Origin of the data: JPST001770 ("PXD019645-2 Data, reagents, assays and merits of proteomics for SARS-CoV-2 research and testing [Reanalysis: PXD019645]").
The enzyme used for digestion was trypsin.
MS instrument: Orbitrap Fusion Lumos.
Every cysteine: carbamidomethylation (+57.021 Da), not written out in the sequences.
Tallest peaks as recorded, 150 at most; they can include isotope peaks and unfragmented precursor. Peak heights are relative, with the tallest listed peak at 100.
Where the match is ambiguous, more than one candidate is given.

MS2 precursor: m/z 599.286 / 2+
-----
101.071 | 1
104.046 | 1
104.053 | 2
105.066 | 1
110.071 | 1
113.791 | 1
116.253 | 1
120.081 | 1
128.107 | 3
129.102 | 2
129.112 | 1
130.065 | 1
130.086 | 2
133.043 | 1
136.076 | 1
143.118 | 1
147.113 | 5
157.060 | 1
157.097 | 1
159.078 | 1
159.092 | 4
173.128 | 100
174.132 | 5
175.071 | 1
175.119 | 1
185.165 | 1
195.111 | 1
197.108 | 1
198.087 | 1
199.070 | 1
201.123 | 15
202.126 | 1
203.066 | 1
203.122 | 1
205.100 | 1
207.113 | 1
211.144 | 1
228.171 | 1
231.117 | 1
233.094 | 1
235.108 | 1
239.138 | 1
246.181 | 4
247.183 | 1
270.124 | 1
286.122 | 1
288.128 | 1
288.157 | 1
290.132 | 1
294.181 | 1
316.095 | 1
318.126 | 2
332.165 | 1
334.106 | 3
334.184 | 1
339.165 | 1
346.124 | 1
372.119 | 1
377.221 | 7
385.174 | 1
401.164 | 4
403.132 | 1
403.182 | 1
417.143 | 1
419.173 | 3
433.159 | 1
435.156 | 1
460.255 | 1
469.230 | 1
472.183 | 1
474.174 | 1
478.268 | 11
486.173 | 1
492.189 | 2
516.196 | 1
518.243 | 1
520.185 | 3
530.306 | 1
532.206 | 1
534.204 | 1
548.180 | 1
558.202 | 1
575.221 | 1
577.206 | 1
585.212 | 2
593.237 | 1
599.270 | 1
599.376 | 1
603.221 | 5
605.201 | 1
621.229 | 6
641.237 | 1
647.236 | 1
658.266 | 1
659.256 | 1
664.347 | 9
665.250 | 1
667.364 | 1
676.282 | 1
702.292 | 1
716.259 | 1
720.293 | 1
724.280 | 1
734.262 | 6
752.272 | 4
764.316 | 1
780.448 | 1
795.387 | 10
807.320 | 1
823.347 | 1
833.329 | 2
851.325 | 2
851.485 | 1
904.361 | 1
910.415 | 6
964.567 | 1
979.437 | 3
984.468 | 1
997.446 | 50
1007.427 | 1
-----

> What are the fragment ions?
147.113 y1 +K, 246.181 y2 +V, 377.221 y3 +M, 478.268 y4 +T, 664.347 y5 +W, 795.387 y6 +M, 910.415 y7 +D, 997.446 y8 +S, 201.123 b2 +SI, 288.157 b3 +S, 403.182 b4 +D, 129.102 y1-H2O, 130.086 y1-NH3, 228.171 y2-H2O, 460.255 y4-H2O, 979.437 y8-H2O, 385.174 b4-H2O, 702.292 b6-H2O, 173.128 a2, 175.071 SD-CO internal, 203.066 SD internal, 203.122 MV-CO internal, 205.100 TM-CO internal, 231.117 MV internal, 233.094 TM internal, 290.132 MW-CO internal, 316.095 SDM-H2O internal, 318.126 MW internal, 332.165 TMV internal, 334.106 SDM internal, 401.164 MWT-H2O internal, 419.173 MWT internal, 518.243 WTMV internal, 520.185 SDMW internal, 534.204 DMWT internal, 104.053 imm(M), 159.092 imm(W), 174.132 a2 isotope, 202.126 b2 isotope, 247.183 y2 isotope

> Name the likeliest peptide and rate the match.
* SISDMWTMVK	firm

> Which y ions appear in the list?
y1, y2, y3, y4, y5, y6, y7 and y8.

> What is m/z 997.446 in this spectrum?
For m/z 997.446, the assignment is y8: the last 8 residues (SDMWTMVK), charge 1+.

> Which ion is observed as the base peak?
What appears at m/z 173.128 is a2, namely the first 2 residues (SI), charge 1+, minus CO.